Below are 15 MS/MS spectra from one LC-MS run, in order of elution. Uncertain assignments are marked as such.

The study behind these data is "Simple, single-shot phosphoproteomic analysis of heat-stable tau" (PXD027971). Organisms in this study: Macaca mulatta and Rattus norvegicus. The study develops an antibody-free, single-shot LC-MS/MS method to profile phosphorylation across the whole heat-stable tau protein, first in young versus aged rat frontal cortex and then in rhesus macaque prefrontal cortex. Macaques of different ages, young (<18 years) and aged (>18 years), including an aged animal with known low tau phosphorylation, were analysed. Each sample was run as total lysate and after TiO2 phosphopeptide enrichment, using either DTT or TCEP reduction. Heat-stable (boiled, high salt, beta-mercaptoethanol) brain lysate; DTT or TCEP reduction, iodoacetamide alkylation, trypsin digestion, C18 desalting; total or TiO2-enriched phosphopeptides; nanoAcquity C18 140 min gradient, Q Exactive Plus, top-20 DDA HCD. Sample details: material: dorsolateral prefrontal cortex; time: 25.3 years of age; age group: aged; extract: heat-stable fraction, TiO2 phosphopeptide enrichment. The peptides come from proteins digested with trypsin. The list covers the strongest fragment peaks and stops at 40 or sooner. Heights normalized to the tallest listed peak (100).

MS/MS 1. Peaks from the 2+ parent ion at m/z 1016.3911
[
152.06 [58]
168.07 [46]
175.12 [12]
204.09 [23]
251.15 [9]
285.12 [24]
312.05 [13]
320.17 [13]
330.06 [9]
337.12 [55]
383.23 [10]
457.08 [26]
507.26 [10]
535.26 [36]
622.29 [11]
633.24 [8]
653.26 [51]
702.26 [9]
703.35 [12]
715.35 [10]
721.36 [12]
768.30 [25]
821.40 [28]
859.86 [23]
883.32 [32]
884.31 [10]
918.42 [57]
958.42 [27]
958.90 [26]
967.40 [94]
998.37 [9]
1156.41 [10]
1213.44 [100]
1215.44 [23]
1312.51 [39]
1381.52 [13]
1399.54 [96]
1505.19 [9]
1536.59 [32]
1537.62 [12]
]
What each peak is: 175.12 is y1 +R | 653.26 is y6 | 768.30 is y7 +D | 883.32 is y8 +D | 1156.41 is y11 +GTD | 1213.44 is y12 +G | 1312.51 is y13 +V | 1399.54 is y14 +S | 1536.59 is y15 +H | 633.24 is b5 | 1381.52 is y14-H2O | 859.86 is y17-H3PO4²⁺ | 285.12 is b3-H3PO4 | 535.26 is b5-H3PO4 | 622.29 is b6-H3PO4 | 702.26 is b6-H2O | 721.36 is b7-H3PO4 | 967.40 is prec-H3PO4²⁺ | 251.15 is LH internal
What it could be: {"SQS[+79.9663]LHSVGGTDDDSSC[+57.0215]GSR": "65%", "S[+79.9663]QSLHSVGGTDDDSSC[+57.0215]GSR": "30%"}

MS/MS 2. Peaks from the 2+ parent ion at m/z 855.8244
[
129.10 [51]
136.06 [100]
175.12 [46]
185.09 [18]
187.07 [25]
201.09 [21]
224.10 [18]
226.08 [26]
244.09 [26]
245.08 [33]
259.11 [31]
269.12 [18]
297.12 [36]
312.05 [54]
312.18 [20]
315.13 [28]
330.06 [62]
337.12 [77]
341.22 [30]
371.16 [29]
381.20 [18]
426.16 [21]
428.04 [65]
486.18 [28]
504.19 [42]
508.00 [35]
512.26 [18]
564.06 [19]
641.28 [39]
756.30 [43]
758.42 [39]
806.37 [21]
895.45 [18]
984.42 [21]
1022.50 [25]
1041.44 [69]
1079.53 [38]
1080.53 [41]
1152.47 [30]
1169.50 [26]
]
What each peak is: 175.12 is y1 +R | 312.18 is y2 +H | 244.09 is b2 +EN | 315.13 is b3 +A | 381.20 is y3-H3PO4 | 641.28 is y5-H3PO4 | 756.30 is y6-H3PO4 | 984.42 is y8-H3PO4 | 1041.44 is y9-H3PO4 | 1169.50 is y10-H3PO4 | 226.08 is b2-H2O | 297.12 is b3-H2O | 426.16 is b4-H2O
What it could be: {"ENAEQGEVDMES[+79.9663]HR": "99%"}
Intensity explained: 30% | Stretches of unproven order: E1-N2, E4-S12

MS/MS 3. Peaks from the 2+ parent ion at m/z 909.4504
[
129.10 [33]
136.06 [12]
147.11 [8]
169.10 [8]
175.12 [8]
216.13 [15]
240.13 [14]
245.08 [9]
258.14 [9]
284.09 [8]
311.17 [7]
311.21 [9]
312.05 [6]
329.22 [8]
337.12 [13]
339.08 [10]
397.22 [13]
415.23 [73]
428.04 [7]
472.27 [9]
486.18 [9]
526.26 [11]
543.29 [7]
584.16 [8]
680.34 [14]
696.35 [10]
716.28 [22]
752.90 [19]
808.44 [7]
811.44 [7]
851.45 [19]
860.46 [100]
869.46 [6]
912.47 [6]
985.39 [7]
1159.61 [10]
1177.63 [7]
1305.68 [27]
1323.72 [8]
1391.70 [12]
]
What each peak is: 147.11 is y1 +K | 415.23 is y5 | 543.29 is y6 +Q | 680.34 is y7 +H | 808.44 is y8 +K | 216.13 is b2 +SK | 329.22 is b3 +I | 129.10 is y1-H2O | 526.26 is y6-NH3 | 1391.70 is y14-H3PO4 | 696.35 is y14-H3PO4²⁺ | 752.90 is y15-H3PO4²⁺ | 311.21 is b3-H2O | 912.47 is b9-H3PO4 | 1177.63 is b11-H3PO4 | 1305.68 is b12-H3PO4 | 860.46 is prec-H3PO4²⁺
What it could be: {"SKIGS[+79.9663]TENLKHQPGGGK": "50%", "SKIGST[+79.9663]ENLKHQPGGGK": "40%"}

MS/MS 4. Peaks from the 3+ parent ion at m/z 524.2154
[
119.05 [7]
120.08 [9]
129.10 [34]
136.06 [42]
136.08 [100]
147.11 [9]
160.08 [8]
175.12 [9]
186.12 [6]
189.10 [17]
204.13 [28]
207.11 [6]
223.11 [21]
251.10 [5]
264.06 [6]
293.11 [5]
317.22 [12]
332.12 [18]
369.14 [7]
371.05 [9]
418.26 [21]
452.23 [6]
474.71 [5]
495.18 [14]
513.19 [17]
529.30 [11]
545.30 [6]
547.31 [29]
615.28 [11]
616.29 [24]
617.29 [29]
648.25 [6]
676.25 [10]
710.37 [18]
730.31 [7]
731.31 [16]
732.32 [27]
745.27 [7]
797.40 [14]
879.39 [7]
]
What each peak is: 147.11 is y1 +K | 204.13 is y2 +G | 317.22 is y3 +I | 418.26 is y4 +T | 547.31 is y5 +E | 710.37 is y6 +Y | 797.40 is y7 +S | 129.10 is y1-H2O | 186.12 is y2-H2O | 529.30 is y5-H2O | 369.14 is b4-H3PO4 | 513.19 is b6-H3PO4 | 676.25 is b7-H3PO4 | 223.11 is YS-CO internal | 251.10 is YS internal | 293.11 is YE internal | 136.08 is Imm-Y
What it could be: {"S[+79.9663]PSDSGYSYETIGK": "75%", "SPS[+79.9663]DSGYSYETIGK": "15%", "SPSDS[+79.9663]GYSYETIGK": "5%"}

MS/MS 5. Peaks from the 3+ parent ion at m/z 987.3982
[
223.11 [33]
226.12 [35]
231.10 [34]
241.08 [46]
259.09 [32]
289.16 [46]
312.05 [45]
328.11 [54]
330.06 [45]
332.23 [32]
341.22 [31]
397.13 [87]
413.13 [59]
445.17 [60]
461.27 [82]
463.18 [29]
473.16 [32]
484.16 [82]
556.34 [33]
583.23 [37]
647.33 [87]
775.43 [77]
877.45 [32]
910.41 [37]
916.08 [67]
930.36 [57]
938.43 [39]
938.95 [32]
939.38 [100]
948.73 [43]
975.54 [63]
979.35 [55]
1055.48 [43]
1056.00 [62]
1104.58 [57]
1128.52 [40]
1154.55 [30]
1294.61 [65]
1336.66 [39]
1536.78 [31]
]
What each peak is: 332.23 is y3 +GKK | 461.27 is y4 +E | 647.33 is y6 +AD | 775.43 is y7 +K | 975.54 is y9 +SL | 1104.58 is y10 +E | 1336.66 is y12 +TM | 1536.78 is y14 +SL | 259.09 is b2 +EE | 241.08 is b2-H2O | 328.11 is b3-H2O | 231.10 is a2
What it could be: {"EESYES[+79.9663]S[+79.9663]GEHESLTMESLKADEGKK": "35%", "EES[+79.9663]YES[+79.9663]SGEHESLTMESLKADEGKK": "30%", "EES[+79.9663]YESS[+79.9663]GEHESLTMESLKADEGKK": "15%"}

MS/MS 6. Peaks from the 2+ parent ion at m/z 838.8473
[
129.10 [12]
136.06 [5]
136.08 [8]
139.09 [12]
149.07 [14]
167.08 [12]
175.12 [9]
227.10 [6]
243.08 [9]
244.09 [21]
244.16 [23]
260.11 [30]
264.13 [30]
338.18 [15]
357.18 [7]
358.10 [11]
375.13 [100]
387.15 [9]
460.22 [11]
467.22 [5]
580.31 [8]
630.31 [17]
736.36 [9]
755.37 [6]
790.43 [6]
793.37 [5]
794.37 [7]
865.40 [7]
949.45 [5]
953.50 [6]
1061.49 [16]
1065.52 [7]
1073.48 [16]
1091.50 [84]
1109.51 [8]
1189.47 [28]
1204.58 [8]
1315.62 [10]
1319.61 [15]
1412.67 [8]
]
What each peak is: 175.12 is y1 +R | 338.18 is y2 +Y | 467.22 is y3 +E | 580.31 is y4 +L | 1189.47 is y9 | 260.11 is b2 +MQ | 375.13 is b3 +D | 736.36 is y6-H3PO4 | 865.40 is y7-H3PO4 | 1091.50 is y9-H3PO4 | 1204.58 is y10-H3PO4 | 1319.61 is y11-H3PO4 | 243.08 is b2-NH3 | 358.10 is b3-NH3 | 227.10 is PE internal | 244.09 is QD internal | 357.18 is QDL internal | 136.08 is Imm-Y
What it could be: {"MQDLPEES[+79.9663]SLEYR": "60%", "MQDLPEESS[+79.9663]LEYR": "35%"}

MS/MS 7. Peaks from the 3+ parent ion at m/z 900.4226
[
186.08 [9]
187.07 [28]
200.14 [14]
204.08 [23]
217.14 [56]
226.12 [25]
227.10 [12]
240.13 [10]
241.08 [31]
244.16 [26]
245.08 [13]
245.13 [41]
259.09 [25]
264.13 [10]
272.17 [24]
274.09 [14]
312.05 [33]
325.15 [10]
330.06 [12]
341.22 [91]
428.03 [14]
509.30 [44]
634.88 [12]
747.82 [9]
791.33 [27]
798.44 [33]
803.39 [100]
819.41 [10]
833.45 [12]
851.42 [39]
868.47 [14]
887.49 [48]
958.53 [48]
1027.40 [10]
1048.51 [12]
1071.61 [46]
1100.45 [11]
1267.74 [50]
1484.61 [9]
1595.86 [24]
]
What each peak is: 244.16 is y2 +PK | 341.22 is y3 +P | 509.30 is y5 +PA | 887.49 is y8 +SYK | 958.53 is y9 +A | 1071.61 is y10 +L | 1267.74 is y12 +PV | 1595.86 is y16 | 798.44 is y16²⁺ | 245.13 is b2 +LM | 868.47 is y18-H3PO4²⁺ | 217.14 is a2 | 187.07 is DA internal
What it could be: {"LMSSSGTSDAS[+79.9663]PSGSPVLASYKPAPPK": "75%"}

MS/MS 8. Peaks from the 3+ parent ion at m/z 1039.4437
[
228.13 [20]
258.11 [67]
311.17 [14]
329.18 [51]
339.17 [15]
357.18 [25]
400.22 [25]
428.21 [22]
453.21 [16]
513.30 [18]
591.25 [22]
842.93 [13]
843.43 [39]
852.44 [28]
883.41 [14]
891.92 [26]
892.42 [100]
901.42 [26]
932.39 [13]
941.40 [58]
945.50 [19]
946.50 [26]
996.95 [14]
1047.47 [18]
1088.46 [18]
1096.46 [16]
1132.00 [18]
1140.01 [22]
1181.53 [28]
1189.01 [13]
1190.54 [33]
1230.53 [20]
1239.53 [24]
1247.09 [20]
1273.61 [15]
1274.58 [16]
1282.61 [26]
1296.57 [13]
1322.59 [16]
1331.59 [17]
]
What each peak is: 453.21 is y3 +YDR | 258.11 is b3 +AEG | 357.18 is b4 +V | 428.21 is b5 +A | 1088.46 is y9-H3PO4 | 932.39 is y17-H3PO4²⁺ | 1096.46 is y21-H3PO4²⁺ | 1132.00 is y22-H3PO4²⁺ | 1189.01 is y23-H3PO4²⁺ | 1239.53 is y24-H3PO4²⁺ | 1331.59 is y26-H3PO4²⁺ | 339.17 is b4-H2O | 329.18 is a4 | 400.22 is a5 | 228.13 is GVA internal
What it could be: {"AEGVALTNATGAVESTSQAGDRGS[+79.9663]VSS[+79.9663]YDR": "20%", "AEGVALTNATGAVESTSQAGDRGSVS[+79.9663]S[+79.9663]YDR": "10%", "AEGVALTNATGAVESTSQAGDRGS[+79.9663]VS[+79.9663]SYDR": "10%", "AEGVALTNATGAVES[+79.9663]TSQAGDRGSVSS[+79.9663]YDR": "5%"}

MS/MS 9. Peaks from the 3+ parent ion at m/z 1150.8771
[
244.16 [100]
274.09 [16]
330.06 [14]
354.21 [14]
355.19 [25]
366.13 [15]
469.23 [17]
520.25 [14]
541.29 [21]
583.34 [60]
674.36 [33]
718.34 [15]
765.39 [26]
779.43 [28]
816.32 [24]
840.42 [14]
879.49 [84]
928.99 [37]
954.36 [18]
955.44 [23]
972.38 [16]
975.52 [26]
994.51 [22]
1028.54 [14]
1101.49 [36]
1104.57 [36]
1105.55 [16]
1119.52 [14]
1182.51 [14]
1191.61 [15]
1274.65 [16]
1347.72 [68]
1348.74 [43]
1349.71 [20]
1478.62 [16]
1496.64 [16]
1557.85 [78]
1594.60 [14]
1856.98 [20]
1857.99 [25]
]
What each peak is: 244.16 is y2 +PK | 583.34 is y5 +PLE | 879.49 is y8 +PAQ | 994.51 is y9 +D | 1347.72 is y12 +PQK | 674.36 is y12²⁺ | 1557.85 is y14 +PL | 779.43 is y14²⁺ | 1856.98 is y17 +PAM | 928.99 is y17²⁺ | 1028.54 is y19²⁺ +AQ | 816.32 is b8 | 1594.60 is b15 | 355.19 is y3-H2O | 718.34 is b8-H3PO4 | 972.38 is b10-H3PO4 | 1182.51 is b12-H3PO4 | 1496.64 is b15-H3PO4 | 354.21 is PQK internal | 1857.99 is y17 iso1
What it could be: {"T[+79.9663]PGPPSAQSS[+79.9663]PIDAQPAMPLPQKDPAQPLEPK": "60%", "TPGPPS[+79.9663]AQSS[+79.9663]PIDAQPAMPLPQKDPAQPLEPK": "15%", "T[+79.9663]PGPPSAQS[+79.9663]SPIDAQPAMPLPQKDPAQPLEPK": "10%"}

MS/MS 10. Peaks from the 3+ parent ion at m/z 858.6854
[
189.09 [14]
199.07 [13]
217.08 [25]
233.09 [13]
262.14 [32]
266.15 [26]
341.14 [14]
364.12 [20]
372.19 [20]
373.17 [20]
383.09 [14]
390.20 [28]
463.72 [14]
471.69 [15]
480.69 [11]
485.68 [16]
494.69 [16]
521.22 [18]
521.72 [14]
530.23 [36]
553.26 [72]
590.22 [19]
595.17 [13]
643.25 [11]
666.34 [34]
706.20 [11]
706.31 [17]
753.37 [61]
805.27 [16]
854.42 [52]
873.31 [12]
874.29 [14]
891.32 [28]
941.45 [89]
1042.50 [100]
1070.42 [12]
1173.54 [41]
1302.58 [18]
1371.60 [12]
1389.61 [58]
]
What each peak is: 262.14 is y2 +DK | 390.20 is y3 +Q | 553.26 is y4 +Y | 666.34 is y5 +L | 753.37 is y6 +S | 854.42 is y7 +T | 941.45 is y8 +S | 1042.50 is y9 +T | 1173.54 is y10 +M | 1302.58 is y11 +E | 1389.61 is y12 +S | 383.09 is b3 +QSS[+79.9663] | 595.17 is b5 +PD | 372.19 is y3-H2O | 373.17 is y3-NH3 | 1371.60 is y12-H2O | 199.07 is b2-NH3 | 706.20 is b6-NH3 | 805.27 is b7-NH3 | 891.32 is b8-H3PO4 | 189.09 is TS internal | 217.08 is SE internal | 233.09 is MT internal | 341.14 is PDQ internal | 364.12 is VS[+79.9663]P internal
What it could be: {"QSS[+79.9663]PDQVS[+79.9663]PVSEMTSTSLYQDK": "95%", "QS[+79.9663]SPDQVS[+79.9663]PVSEMTSTSLYQDK": "5%"}
Intensity explained: 76% | Stretches of unproven order: Q1-S3, P4-D5, Q6-V10, D21-K22

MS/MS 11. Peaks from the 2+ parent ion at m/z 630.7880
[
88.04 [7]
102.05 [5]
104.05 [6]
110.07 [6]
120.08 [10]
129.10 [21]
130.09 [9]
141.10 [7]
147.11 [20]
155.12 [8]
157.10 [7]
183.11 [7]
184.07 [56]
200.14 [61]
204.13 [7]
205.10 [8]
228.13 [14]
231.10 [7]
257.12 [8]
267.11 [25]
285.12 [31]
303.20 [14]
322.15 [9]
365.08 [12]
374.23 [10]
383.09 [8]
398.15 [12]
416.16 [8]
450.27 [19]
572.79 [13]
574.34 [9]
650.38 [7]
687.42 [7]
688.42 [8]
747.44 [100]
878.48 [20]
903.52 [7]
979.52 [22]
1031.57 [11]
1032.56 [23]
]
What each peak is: 147.11 is y1 +K | 303.20 is y3 +GV | 450.27 is y4 +F | 650.38 is y6 +SI | 747.44 is y7 +P | 878.48 is y8 +M | 979.52 is y9 +T | 383.09 is b4 | 129.10 is y1-H2O | 130.09 is y1-NH3 | 184.07 is b3-H3PO4 | 285.12 is b4-H3PO4 | 365.08 is b4-H2O | 416.16 is b5-H3PO4 | 157.10 is GV internal | 104.05 is Imm-M | 120.08 is Imm-F
What it could be: {"S[+79.9663]GGTMPSIFGVK": "99%"}
Intensity explained: 57% | Stretches of unproven order: S1-G3, S7-I8, G10-V11

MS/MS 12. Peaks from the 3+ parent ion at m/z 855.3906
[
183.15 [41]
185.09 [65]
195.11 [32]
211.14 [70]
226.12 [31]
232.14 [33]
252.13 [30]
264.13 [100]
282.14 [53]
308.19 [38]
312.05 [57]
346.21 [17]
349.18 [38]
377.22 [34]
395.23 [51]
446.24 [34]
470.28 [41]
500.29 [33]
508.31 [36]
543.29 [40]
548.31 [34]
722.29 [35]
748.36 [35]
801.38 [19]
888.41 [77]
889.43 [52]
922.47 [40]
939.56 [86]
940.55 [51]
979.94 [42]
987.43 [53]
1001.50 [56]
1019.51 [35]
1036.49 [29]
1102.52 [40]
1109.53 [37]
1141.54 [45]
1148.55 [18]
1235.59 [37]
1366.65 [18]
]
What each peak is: 232.14 is y2 +GR | 185.09 is b2 +SP | 282.14 is b3 +P | 395.23 is b4 +L | 508.31 is b5 +I | 1102.52 is b11 | 500.29 is y5-H3PO4 | 801.38 is y8-H3PO4 | 888.41 is y9-H3PO4 | 1148.55 is y11-H3PO4 | 1235.59 is y12-H3PO4 | 979.94 is y19-H3PO4²⁺ | 1141.54 is y22-H3PO4²⁺ | 264.13 is b3-H2O | 377.22 is b4-H2O | 183.15 is PL-CO internal | 195.11 is PP internal | 211.14 is PL internal | 308.19 is PPL internal
What it could be: {"SPPLIGSESAYESFLSADDKAS[+79.9663]GR": "80%", "SPPLIGSESAYESFLS[+79.9663]ADDKASGR": "15%"}

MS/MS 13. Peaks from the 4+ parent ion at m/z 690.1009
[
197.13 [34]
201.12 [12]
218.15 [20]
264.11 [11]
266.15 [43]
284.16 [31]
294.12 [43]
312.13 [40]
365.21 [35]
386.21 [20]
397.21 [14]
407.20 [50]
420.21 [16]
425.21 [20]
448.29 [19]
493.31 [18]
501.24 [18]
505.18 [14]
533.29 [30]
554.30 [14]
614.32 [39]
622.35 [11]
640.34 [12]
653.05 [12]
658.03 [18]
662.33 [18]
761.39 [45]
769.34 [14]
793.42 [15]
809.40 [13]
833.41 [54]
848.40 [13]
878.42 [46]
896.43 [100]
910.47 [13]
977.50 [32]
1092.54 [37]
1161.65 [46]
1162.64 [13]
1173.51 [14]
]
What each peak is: 218.15 is y2 +AK | 420.21 is y4 +SD | 533.29 is y5 +I | 662.33 is y6 +E | 809.40 is y7 +F | 896.43 is y8 +S | 1092.54 is y10 +PV | 312.13 is b3 +SSH | 425.21 is b4 +L | 1173.51 is b10 | 833.41 is b15²⁺ | 201.12 is y2-NH3 | 878.42 is y8-H2O | 294.12 is b3-H2O | 407.20 is b4-H2O | 197.13 is VP internal | 266.15 is PPA internal | 284.16 is PVS internal | 365.21 is PPAV internal
What it could be: {"SSHLPT[+79.9663]EVIEKPPAVPVSFEISDAK": "55%", "S[+79.9663]SHLPTEVIEKPPAVPVSFEISDAK": "20%", "SS[+79.9663]HLPTEVIEKPPAVPVSFEISDAK": "10%"}

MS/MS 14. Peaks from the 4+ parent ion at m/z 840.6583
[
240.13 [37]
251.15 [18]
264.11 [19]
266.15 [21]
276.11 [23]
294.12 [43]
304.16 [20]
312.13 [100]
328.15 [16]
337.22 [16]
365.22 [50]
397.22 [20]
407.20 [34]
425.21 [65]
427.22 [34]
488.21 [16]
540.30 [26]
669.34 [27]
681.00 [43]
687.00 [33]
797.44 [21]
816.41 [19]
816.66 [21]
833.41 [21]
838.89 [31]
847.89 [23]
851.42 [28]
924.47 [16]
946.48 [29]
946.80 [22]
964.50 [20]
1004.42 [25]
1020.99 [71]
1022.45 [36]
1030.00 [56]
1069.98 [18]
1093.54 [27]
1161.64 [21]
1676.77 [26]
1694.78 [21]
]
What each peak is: 304.16 is y2 +ER | 1069.98 is y19²⁺ | 312.13 is b3 +SSH | 425.21 is b4 +L | 851.42 is b8 | 964.50 is b9 +I | 1093.54 is b10 +E | 488.21 is y4-H3PO4 | 1004.42 is y9-H3PO4 | 1676.77 is y15-H3PO4 | 838.89 is y15-H3PO4²⁺ | 1020.99 is y19-H3PO4²⁺ | 294.12 is b3-H2O | 407.20 is b4-H2O | 833.41 is b8-H2O | 946.48 is b9-H2O | 397.22 is a4 | 251.15 is HL internal | 266.15 is PPA internal | 328.15 is PTE internal | 365.22 is PPAV internal | 427.22 is PTEV internal | 540.30 is PTEVI internal | 669.34 is PTEVIE internal
What it could be: {"SSHLPTEVIEKPPAVPVSFEISDAKDDS[+79.9663]ER": "85%"}
Intensity explained: 65% | Stretches of unproven order: S1-H3, P5-V8, P12-S28, E29-R30

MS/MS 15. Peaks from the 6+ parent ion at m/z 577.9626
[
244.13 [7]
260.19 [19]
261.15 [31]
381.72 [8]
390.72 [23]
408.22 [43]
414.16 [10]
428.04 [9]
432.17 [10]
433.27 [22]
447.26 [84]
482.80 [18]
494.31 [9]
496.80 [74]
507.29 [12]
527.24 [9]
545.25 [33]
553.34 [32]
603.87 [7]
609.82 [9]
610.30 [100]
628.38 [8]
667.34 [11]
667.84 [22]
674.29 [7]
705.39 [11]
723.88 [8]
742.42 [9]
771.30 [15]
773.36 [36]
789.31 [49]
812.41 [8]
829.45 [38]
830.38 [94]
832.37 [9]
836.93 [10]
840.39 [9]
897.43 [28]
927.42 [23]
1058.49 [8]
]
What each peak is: 260.19 is y2 +LK | 494.31 is y4 +PH | 705.39 is y6 +PN | 609.82 is y10²⁺ | 667.34 is y11²⁺ +D | 723.88 is y12²⁺ +I | 836.93 is y14²⁺ +PE | 390.72 is b7²⁺ | 447.26 is b8²⁺ +L | 496.80 is b9²⁺ +V | 553.34 is b10²⁺ +L | 603.87 is b11²⁺ +T | 830.38 is b22³⁺ | 381.72 is b7-H2O²⁺ | 432.17 is TSDQ internal
What it could be: {"RRPTPATLVLTSDQSS[+79.9663]PEIDEDRIPNPHLK": "50%", "RRPTPATLVLTSDQS[+79.9663]SPEIDEDRIPNPHLK": "15%", "RRPTPATLVLTS[+79.9663]DQSSPEIDEDRIPNPHLK": "15%"}
Source protein: Protein phosphatase 1 regulatory subunit 1A (EGK_03740, A0A8J8XGA7) | Location: 32-61